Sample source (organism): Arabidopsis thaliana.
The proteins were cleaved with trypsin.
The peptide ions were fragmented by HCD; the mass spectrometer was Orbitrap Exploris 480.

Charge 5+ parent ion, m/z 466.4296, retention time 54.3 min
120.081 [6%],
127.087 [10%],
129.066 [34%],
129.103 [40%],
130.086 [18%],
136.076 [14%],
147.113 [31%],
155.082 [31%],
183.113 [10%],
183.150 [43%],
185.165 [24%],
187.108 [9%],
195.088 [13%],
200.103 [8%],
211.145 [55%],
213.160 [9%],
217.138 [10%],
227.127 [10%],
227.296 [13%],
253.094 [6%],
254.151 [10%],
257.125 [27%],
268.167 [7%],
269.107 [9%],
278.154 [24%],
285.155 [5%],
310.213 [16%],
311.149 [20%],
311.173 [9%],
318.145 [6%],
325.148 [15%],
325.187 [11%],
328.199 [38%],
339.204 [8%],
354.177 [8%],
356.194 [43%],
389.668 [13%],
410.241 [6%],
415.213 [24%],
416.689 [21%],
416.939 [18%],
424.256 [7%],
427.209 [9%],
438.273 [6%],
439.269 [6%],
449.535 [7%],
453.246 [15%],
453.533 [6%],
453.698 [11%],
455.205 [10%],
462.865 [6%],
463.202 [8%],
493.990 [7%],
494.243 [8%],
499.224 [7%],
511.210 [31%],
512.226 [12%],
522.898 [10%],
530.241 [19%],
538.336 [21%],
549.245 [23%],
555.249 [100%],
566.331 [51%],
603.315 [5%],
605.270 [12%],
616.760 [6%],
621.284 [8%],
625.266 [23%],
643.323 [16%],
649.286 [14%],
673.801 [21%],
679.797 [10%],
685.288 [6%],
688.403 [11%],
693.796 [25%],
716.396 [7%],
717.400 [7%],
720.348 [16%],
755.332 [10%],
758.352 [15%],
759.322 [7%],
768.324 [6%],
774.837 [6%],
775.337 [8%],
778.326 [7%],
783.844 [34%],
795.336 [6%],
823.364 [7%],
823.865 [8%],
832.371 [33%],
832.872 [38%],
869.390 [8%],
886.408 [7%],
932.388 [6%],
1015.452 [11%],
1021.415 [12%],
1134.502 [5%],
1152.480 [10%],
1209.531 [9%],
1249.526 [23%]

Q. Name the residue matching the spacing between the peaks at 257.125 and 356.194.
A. They sit 99.069 apart, and that matches valine (V) (residue mass 99.068).

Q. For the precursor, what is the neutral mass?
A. Result 2327.112 Da; calc: (m/z − 1.00728) × 5.

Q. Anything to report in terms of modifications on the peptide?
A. No modifications to list.

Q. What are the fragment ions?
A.
ion	m/z
internal PG-CO	127.087
b2	129.066
y1-H2O	129.103
y1-NH3	130.086
Y immonium	136.076
y1	147.113
internal PG	155.082
internal PL-CO	183.150
internal LV-CO	185.165
internal HG	195.088
b3	200.103
internal PL	211.145
internal LV	213.160
internal DH	253.094
internal GVP	254.151
b4	257.125
internal HM	269.107
y2	278.154
internal VPL	310.213
internal PGY	318.145
internal AGVP	325.187
a5	328.199
b5	356.194
y3	415.213
y11 3+	449.535
b6	453.246
internal PGYH	455.205
y8-H2O 2+	499.224
y4-H2O	512.226
y13 3+	522.898
y4	530.241
a7	538.336
y14 3+	555.249
b7	566.331
y10 2+	605.270
y5	643.323
internal PGYHGH	649.286
y11 2+	673.801
y12 2+	755.332
y6	758.352
y13-H2O 2+	774.837
y13-NH3 2+	775.337
y13 2+	783.844
y14-H2O 2+	823.364
y14-H2O 2+ M+1	823.865
y14 2+	832.371
y14 2+ M+1	832.872
y7-NH3	869.390
y7	886.408
y8	1015.452
y9-H2O	1134.502
y10	1209.531

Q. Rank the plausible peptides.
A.
  GAAGVPLVPGYHGHEQDIDHMK, 99%

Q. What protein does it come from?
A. Methylcrotonoyl-CoA carboxylase subunit alpha, mitochondrial (MCCA, Q42523), residues 160 to 181 (shared; other genes: 2).

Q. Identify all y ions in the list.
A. y1, y2, y3, y4, y5, y6, y7, y8, y10, y11, y12, y13 and y14.

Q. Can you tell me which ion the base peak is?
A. The peak at m/z 555.249 is y14 3+: the last 14 residues (PGYHGHEQDIDHMK), charge 3+.

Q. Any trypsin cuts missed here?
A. None.